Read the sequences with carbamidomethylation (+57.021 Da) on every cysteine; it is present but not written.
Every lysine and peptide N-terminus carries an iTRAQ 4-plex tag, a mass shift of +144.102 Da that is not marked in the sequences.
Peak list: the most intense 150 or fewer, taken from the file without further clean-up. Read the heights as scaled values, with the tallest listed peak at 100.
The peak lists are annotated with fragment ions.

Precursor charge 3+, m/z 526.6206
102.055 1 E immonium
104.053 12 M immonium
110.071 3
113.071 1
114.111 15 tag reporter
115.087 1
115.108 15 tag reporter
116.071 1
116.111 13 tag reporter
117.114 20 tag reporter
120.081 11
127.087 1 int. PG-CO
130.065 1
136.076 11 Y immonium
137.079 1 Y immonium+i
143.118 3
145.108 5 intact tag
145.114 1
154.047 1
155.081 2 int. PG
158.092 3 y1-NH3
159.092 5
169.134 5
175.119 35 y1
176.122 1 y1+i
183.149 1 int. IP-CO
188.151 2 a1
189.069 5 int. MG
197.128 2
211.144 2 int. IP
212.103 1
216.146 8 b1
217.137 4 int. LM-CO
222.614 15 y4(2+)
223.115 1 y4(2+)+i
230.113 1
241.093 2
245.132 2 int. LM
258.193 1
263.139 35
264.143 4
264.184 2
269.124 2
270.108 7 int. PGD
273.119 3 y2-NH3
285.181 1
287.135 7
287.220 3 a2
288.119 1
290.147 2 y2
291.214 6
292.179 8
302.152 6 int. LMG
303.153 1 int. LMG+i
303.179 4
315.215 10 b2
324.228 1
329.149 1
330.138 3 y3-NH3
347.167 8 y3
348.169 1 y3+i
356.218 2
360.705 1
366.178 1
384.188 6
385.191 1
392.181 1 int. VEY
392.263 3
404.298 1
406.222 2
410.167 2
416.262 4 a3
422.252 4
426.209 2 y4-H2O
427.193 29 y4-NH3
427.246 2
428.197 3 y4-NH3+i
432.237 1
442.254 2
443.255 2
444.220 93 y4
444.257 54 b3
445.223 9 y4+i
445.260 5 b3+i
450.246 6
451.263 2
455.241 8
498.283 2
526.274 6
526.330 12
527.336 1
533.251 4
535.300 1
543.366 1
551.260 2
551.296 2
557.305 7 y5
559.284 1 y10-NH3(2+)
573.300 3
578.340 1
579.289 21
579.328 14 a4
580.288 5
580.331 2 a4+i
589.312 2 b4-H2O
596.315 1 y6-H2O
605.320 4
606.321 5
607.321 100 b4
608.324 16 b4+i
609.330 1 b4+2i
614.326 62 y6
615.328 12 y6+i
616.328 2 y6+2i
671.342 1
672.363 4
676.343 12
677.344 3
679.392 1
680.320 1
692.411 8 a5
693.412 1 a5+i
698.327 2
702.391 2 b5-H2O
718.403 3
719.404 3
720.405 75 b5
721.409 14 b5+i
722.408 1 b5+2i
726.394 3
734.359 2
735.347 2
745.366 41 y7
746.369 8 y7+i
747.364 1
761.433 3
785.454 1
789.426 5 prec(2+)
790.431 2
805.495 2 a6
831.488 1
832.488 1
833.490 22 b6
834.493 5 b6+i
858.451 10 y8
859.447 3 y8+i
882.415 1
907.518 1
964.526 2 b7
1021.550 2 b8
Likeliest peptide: AVEYLLMGIPGDR, 99%
Mods: only the fixed ones
Chemical formula: C68[13C]3H116N17[15N]O20S
Intensity explained: 75%
Bond coverage: 12 of 12
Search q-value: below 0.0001
Protein match: UV excision repair protein RAD23 homolog B (Rad23b, P54728)
Order not shown by the fragments: none

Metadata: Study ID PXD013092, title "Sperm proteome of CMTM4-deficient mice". The sample originates from Mus musculus. Sample conditions: material: sperm; itraq mix: Cmtm4 knockout and wild type. The peptides result from digestion with trypsin. The measurements were made on Q Exactive.